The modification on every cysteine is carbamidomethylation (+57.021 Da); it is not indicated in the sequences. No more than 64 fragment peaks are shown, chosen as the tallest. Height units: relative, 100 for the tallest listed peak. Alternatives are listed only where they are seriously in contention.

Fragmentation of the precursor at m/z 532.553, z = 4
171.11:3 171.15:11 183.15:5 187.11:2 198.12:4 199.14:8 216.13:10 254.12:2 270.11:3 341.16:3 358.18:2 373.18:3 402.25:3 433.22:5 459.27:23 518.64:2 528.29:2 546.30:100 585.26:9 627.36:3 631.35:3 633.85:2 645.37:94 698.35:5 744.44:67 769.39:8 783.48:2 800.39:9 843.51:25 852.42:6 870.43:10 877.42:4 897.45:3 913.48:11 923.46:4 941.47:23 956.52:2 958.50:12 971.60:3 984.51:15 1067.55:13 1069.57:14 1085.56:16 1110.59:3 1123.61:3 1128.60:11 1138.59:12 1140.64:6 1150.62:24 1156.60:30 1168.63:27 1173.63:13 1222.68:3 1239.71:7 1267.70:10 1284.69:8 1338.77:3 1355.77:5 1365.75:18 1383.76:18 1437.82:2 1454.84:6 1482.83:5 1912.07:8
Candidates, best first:
1) SKSERPDLATAKVVVSGGRGL, probability 99%
Formula: C90H159N29O30
Calculated mass: 2126.1808 Da
Source protein: Probable electron transfer flavoprotein subunit alpha, mitochondrial (F27D4.1, Q93615)
Protein positions: 206-226
Measured neutral mass: 2126.183 Da
Fragment assignments: [(402.25, "y4"), (459.27, "y5"), (546.30, "y6"), (645.37, "y7"), (744.44, "y8"), (843.51, "y9"), (971.60, "y10"), (1912.07, "y19"), (216.13, "b2"), (800.39, "b7"), (913.48, "b8"), (984.51, "b9"), (1085.56, "b10"), (1156.60, "b11"), (1284.69, "b12"), (1383.76, "b13"), (1482.83, "b14"), (171.11, "y2-18"), (627.36, "y7-18"), (198.12, "b2-18"), (1067.55, "b10-18"), (1138.59, "b11-18"), (633.85, "b12-18^2"), (1365.75, "b13-18"), (956.52, "a9"), (1128.60, "a11"), (1355.77, "a13"), (1454.84, "a14"), (171.15, "int. VV-28"), (187.11, "int. VS"), (199.14, "int. VV"), (358.18, "int. SGGR"), (373.18, "int. SER")]

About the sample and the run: The sample was obtained from Caenorhabditis elegans. Sample conditions: strain: syp-4::ha(ie29); gfp::cosa-1(meIs8); genotype: HA-tagged SYP-4, GFP-tagged COSA-1; material: meiotic nuclei from germline; time: young adult (48 hours after L1); medium: peptone-enriched nematode growth medium with E. coli OP50; treatment: bait: anti-HA antibody (SYP-4::HA); extract: anti-HA immunoprecipitation, in-gel digestion. Digestion of the proteins employed chymotrypsin.